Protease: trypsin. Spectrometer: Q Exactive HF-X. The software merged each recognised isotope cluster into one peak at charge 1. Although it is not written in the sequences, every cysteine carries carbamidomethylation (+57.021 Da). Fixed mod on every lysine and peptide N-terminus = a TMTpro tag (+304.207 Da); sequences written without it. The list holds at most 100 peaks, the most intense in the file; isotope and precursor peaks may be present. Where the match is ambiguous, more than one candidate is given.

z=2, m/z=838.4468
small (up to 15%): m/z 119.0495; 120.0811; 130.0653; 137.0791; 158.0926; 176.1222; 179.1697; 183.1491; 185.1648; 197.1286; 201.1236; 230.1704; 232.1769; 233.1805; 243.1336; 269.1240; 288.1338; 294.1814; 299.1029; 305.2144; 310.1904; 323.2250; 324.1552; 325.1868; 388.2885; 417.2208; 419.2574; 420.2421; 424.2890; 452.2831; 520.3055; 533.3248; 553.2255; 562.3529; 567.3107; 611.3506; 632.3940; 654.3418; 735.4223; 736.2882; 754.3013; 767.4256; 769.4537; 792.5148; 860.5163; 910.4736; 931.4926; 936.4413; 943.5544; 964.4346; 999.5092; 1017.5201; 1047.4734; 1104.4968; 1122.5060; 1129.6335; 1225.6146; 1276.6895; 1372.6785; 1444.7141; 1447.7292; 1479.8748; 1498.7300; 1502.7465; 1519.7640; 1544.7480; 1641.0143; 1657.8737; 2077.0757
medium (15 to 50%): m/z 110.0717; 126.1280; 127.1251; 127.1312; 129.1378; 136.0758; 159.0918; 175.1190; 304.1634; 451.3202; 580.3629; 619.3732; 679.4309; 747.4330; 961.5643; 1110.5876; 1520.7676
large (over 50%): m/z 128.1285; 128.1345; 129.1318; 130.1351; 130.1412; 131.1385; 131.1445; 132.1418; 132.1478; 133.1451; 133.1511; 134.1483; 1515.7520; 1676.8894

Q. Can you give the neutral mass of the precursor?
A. 1674.879 Da, found by subtracting 1.00728 from the m/z and multiplying the difference by 2.

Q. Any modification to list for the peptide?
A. Negative.

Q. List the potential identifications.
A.
1. FDSLYSILEER, 99%

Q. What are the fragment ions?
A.
m/z 120.0811: imm(F)
m/z 126.1280: tag reporter
m/z 127.1251: tag reporter
m/z 127.1312: tag reporter
m/z 128.1285: tag reporter
m/z 128.1345: tag reporter
m/z 129.1318: tag reporter
m/z 129.1378: tag reporter
m/z 130.1351: tag reporter
m/z 130.1412: tag reporter
m/z 131.1385: tag reporter
m/z 131.1445: tag reporter
m/z 132.1418: tag reporter
m/z 132.1478: tag reporter
m/z 133.1451: tag reporter
m/z 133.1511: tag reporter
m/z 134.1483: tag reporter
m/z 136.0758: imm(Y)
m/z 137.0791: imm(Y) 13C
m/z 158.0926: y_1-NH3
m/z 175.1190: y_1
m/z 176.1222: y_1 13C
m/z 304.1634: y_2
m/z 305.2144: whole tag
m/z 424.2890: a_1
m/z 452.2831: b_1
m/z 567.3107: b_2
m/z 654.3418: b_3
m/z 767.4256: b_4
m/z 999.5092: b_6-H2O
m/z 1017.5201: b_6